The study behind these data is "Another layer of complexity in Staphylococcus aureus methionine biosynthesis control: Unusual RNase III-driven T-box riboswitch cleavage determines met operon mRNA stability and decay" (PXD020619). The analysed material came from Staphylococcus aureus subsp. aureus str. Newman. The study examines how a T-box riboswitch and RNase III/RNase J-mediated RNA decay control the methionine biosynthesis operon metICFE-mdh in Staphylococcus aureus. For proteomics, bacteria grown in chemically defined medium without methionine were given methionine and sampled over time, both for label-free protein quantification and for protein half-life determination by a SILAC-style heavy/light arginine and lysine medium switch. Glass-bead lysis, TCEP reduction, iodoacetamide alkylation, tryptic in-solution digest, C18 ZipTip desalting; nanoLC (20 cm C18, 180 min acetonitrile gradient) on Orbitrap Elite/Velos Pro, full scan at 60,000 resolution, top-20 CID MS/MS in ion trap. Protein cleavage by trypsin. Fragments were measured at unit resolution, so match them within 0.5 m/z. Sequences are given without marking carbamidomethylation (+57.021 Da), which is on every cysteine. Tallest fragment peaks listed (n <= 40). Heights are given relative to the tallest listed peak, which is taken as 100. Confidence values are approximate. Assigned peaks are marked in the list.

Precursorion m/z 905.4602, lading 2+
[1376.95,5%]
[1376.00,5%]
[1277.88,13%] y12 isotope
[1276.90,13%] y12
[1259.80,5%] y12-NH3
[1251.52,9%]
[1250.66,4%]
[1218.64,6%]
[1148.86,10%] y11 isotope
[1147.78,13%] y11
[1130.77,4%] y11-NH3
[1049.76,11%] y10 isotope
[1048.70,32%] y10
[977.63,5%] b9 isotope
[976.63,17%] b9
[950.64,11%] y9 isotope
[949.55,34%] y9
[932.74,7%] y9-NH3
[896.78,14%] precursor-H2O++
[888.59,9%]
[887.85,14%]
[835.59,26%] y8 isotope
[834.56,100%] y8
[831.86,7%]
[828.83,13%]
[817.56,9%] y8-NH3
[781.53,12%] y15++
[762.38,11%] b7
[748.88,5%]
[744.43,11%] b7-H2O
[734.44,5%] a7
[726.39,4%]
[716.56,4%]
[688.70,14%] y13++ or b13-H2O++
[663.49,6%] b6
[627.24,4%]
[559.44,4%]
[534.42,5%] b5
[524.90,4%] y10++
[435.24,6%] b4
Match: FTGEVEVVDGGFRVNGK
Assignment confidence: 99%
Molecular formula: C80H124N22O26; Precursor mass error: +0.1 ppm; Cleavages seen: 7 of 16; Stretches of unproven order: F1-T2, G3-E4, G10-K17